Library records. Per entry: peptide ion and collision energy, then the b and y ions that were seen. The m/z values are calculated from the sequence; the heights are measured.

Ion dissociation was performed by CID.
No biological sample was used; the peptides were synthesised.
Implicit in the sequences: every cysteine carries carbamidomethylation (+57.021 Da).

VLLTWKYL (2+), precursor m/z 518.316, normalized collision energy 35
213.160 470 b2
295.165 130 y2
326.244 150 b3
371.237 30 b6 2+
412.239 160 y6 2+
423.260 80 y3
427.292 130 b4
452.768 130 b7 2+
468.781 30 y7 2+
609.340 300 y4
613.371 80 b5
710.387 549 y5
741.466 100 b6
823.471 999 y6
904.529 220 b7
936.555 30 y7

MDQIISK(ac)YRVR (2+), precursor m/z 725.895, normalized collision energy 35
375.133 60 b3
425.748 20 y6 2+
482.290 10 y7 2+
488.217 40 b4
538.832 20 y8 2+
593.352 90 y4
601.301 20 b5
602.862 999 y9 2+
660.375 20 y10 2+
763.457 10 y5
850.489 40 y6
963.573 30 y7
1177.603 40 b9
1276.672 50 b10

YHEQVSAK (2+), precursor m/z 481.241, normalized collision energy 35
147.113 20 y1
218.150 20 y2
301.130 649 b2
305.182 70 y3
372.669 30 b6 2+
399.709 789 y7 2+
404.250 50 y4
408.188 10 b7 2+
430.172 110 b3
532.309 120 y5
558.231 30 b4
657.299 50 b5
661.352 999 y6
744.331 30 b6
798.410 40 y7
815.368 60 b7

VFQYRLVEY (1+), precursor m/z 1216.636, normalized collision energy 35
375.203 30 b3
538.266 30 b4
679.377 40 y5
694.367 230 b5
807.451 90 b6
842.441 60 y6
906.520 140 b7
970.499 40 y7
1035.562 999 b8
1117.568 10 y8

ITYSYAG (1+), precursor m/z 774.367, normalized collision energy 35
310.140 15 y3
378.202 30 b3
397.172 60 y4
465.234 164 b4
560.235 209 y5
628.298 775 b5
699.335 999 b6

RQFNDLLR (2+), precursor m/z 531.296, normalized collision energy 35
175.119 150 y1
285.167 20 b2
288.203 30 y2
331.156 10 b5 2+
387.698 10 b6 2+
401.287 889 y3
432.235 30 b3
444.240 30 b7 2+
453.246 30 y7 2+
516.314 110 y4
546.278 40 b4
630.357 40 y5
661.305 999 b5
774.389 200 b6
777.425 80 y6
887.473 300 b7
905.484 130 y7

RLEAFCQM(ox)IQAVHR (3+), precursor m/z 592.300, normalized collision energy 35
175.119 69 y1
309.174 34 b5 2+
312.178 276 y2
362.217 69 y6 2+
389.189 103 b6 2+
399.235 103 b3
411.246 276 y3
435.734 138 y7 2+
453.219 138 b7 2+
470.272 276 b4
482.283 620 y4
499.764 69 y8 2+
526.736 861 b8 2+
579.779 172 y9 2+
583.278 861 b9 2+
610.342 999 y5
617.341 517 b5
647.308 138 b10 2+
682.826 310 b11 2+
688.832 69 y11 2+
723.426 586 y6
732.360 69 b12 2+
777.371 207 b6
800.890 276 b13 2+
809.895 69 y13 2+
870.461 138 y7
905.430 241 b7
998.520 34 y8
1052.465 207 b8
1165.549 69 b9

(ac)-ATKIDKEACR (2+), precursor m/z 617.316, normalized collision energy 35
175.119 10 y1
215.103 10 b2
335.150 50 y2
343.198 70 b3
389.679 20 y6 2+
406.187 280 y3
446.221 50 y7 2+
456.282 240 b4
510.269 290 y8 2+
530.261 10 b9 2+
535.229 280 y4
560.793 509 y9 2+
571.309 410 b5
663.324 709 y5
699.404 70 b6
778.351 999 y6
828.446 70 b7
891.435 779 y7
899.483 30 b8
1019.530 50 y8
1059.514 40 b9

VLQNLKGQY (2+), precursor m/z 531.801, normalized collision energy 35
182.081 260 y1
213.160 350 b2
304.674 30 y5 2+
310.140 30 y2
341.218 210 b3
348.724 20 b6 2+
361.695 10 y6 2+
367.161 130 y3
377.235 20 b7 2+
425.725 999 y7 2+
441.264 330 b8 2+
455.261 100 b4
482.267 330 y8 2+
495.256 450 y4
568.345 300 b5
608.340 190 y5
696.440 140 b6
722.383 719 y6
753.462 70 b7
850.442 759 y7
881.520 619 b8
963.526 40 y8

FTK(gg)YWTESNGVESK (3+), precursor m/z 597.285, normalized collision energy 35
234.145 150 y2
249.123 140 b2
260.142 40 y5 2+
317.164 20 y6 2+
360.680 70 y7 2+
363.187 160 y3
420.706 140 b5 2+
425.201 70 y8 2+
462.256 230 y4
471.229 260 b6 2+
475.725 230 y9 2+
491.261 140 b3
519.277 370 y5
535.751 390 b7 2+
568.765 180 y10 2+
579.267 310 b8 2+
633.320 300 y6
636.288 130 b9 2+
650.296 160 y11 2+
654.325 110 b4
664.799 80 b10 2+
714.333 120 b11 2+
720.352 729 y7
771.365 999 y12 2+
778.854 130 b12 2+
822.370 559 b13 2+
840.404 230 b5
849.395 360 y8
941.452 110 b6
950.443 90 y9
1070.494 50 b7
1157.526 10 b8

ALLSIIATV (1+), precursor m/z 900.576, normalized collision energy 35
298.213 19 b3
385.245 92 b4
498.329 333 b5
516.339 19 y5
603.371 74 y6
611.413 555 b6
682.450 759 b7
716.455 37 y7
783.497 999 b8

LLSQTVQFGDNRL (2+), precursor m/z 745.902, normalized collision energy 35
227.175 30 b2
288.203 40 y2
314.207 60 b3
402.246 220 y3
425.214 20 y7 2+
442.266 60 b4
474.749 10 y8 2+
517.273 120 y4
525.272 80 y9 2+
543.314 100 b5
574.294 619 y5
589.302 90 y10 2+
632.818 749 y11 2+
642.382 200 b6
680.354 659 b12 2+
689.360 120 y12 2+
721.363 629 y6
770.441 110 b7
849.421 999 y7
917.509 170 b8
948.490 390 y8
974.531 60 b9
1049.537 330 y9
1089.557 130 b10
1177.596 60 y10
1203.600 20 b11
1264.628 200 y11

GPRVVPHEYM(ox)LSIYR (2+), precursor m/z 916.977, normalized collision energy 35
311.183 100 b3
338.182 40 y2
372.219 40 b7 2+
410.251 50 b4
436.741 30 b8 2+
451.266 40 y3
481.244 130 y7 2+
509.319 270 b5
518.272 40 b9 2+
538.298 90 y4
545.766 10 y8 2+
591.790 40 b10 2+
606.372 30 b6
614.295 30 y9 2+
648.332 70 b11 2+
651.382 220 y5
662.821 120 y10 2+
691.848 100 b12 2+
712.356 30 y11 2+
743.431 150 b7
748.390 60 b13 2+
761.890 40 y12 2+
798.418 60 y6
829.922 120 b14 2+
839.940 250 y13 2+
872.474 999 b8
888.467 330 y14 2+
961.481 370 y7
1035.537 90 b9
1090.524 70 y8
1182.572 30 b10
1227.583 20 y9
1295.656 20 b11
1324.635 290 y10
1382.688 20 b12
1423.704 80 y11
1495.773 40 b13
1522.772 100 y12
1658.836 120 b14

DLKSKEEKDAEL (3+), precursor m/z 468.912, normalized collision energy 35
229.118 65 b2
351.195 22 b6 2+
415.716 152 b7 2+
444.245 43 b4
479.764 43 b8 2+
524.761 282 y9 2+
537.277 43 b9 2+
572.340 152 b5
575.304 43 y5
588.809 543 y10 2+
637.317 999 b11 2+
645.351 22 y11 2+
704.346 43 y6
830.425 22 b7